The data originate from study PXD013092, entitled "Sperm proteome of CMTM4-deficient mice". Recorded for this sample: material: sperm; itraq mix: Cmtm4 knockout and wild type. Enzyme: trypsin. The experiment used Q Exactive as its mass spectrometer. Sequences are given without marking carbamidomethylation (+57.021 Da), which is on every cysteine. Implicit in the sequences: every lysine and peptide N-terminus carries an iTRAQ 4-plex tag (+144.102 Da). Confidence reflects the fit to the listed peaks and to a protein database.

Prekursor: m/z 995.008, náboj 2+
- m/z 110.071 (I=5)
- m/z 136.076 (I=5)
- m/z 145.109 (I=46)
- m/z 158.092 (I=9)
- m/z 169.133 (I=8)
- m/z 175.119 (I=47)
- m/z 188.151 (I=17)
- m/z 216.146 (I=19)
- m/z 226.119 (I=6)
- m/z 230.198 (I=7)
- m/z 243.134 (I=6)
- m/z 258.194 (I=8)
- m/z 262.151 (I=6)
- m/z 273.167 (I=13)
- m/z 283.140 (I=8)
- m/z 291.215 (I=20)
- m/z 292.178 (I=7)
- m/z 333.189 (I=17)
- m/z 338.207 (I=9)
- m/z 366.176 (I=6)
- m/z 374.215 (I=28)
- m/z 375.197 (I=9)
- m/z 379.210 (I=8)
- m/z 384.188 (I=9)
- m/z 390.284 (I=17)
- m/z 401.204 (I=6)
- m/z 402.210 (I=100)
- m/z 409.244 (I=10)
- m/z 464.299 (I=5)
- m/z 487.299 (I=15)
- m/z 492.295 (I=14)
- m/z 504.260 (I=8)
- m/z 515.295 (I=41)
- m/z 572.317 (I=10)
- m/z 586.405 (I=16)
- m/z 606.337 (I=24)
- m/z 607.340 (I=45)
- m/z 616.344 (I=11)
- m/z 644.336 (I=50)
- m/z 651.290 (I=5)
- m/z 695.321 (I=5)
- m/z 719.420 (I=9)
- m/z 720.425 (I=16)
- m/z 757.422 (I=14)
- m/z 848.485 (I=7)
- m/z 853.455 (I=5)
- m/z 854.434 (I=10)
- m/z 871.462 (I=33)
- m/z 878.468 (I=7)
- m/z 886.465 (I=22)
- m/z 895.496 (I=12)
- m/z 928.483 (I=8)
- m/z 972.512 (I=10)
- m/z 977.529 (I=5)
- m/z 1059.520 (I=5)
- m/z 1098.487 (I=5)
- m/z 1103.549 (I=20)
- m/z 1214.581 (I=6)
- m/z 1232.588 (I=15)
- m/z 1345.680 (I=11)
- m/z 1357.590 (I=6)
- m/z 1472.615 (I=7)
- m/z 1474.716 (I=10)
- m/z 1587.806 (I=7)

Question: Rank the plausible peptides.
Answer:
  AGELELEMTPQGTLAER, probability 99%

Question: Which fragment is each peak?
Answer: 175.119 y1; 375.197 y3; 871.462 y8; 972.512 y9; 1103.549 y10; 1232.588 y11; 1345.680 y12; 1474.716 y13; 1587.806 y14; 216.146 b1; 273.167 b2; 402.210 b3; 515.295 b4; 644.336 b5; 757.422 b6; 886.465 b7; 158.092 y1-NH3; 853.455 y8-H2O; 854.434 y8-NH3; 1214.581 y11-H2O; 188.151 a1; 374.215 a3; 487.299 a4; 616.344 a5; 226.119 internal-PQ; 243.134 internal-EL; 283.140 internal-PQG; 384.188 internal-TPQG; 145.109 cleaved tag

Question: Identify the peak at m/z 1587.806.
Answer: mz=1587.806; ion=y14; description=the last 14 residues (LELEMTPQGTLAER), charge 1+

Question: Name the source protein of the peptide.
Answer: Succinyl-CoA:3-ketoacid coenzyme A transferase 2A, mitochondrial (Oxct2a, Q9JJN4), residues 128 to 144; the same sequence is also encoded elsewhere (other genes: 1).

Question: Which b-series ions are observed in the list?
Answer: b1, b2, b3, b4, b5, b6 and b7.

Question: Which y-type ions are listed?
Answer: y1, y3, y8, y9, y10, y11, y12, y13 and y14.